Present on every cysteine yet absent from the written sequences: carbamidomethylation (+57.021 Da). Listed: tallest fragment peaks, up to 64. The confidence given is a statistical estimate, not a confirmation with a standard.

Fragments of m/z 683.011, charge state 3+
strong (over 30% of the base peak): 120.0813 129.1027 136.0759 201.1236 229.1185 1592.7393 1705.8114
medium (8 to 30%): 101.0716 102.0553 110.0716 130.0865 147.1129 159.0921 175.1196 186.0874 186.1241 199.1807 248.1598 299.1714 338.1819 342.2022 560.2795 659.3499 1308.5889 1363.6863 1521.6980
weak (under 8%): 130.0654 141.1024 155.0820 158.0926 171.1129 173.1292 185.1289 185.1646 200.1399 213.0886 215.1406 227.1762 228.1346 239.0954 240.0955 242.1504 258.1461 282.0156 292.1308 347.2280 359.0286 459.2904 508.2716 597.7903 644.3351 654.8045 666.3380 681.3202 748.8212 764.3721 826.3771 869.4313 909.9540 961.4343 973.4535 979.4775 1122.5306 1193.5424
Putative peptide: DLIIANVDADDKSNSEVTK (99%)
Modifications: none; Theoretical neutral mass: 2046.0117 Da; Bonds covered: 10 of 18; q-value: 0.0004; Organism: Trypanosoma brucei; Neutral mass: 2046.011 Da
What each peak is:
- y1, 147.1129
- y2, 248.1598
- y3, 347.2280
- y7, 764.3721
- y10, 1122.5306
- y12, 1308.5889
- y12(2+), 654.8045
- y14, 1521.6980
- y15, 1592.7393
- y16, 1705.8114
- y17(2+), 909.9540
- b2, 229.1185
- b3, 342.2022
- y1-H2O, 129.1027
- y1-NH3, 130.0865
- a2, 201.1236
- internal AN-CO, 158.0926
- internal IA, 185.1289
- internal AN, 186.0874
- internal LI-CO, 199.1807
- internal LI, 227.1762
- internal IAN, 299.1714
- imm E, 102.0553

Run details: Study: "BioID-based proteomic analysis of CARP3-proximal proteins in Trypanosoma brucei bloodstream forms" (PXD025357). Biological source: Trypanosoma brucei. The sample: material: cells; time: bloodstream form. The protease used was trypsin. The spectra were recorded on Q Exactive. Fragments with a clear isotope pattern were recalculated as singly charged ions.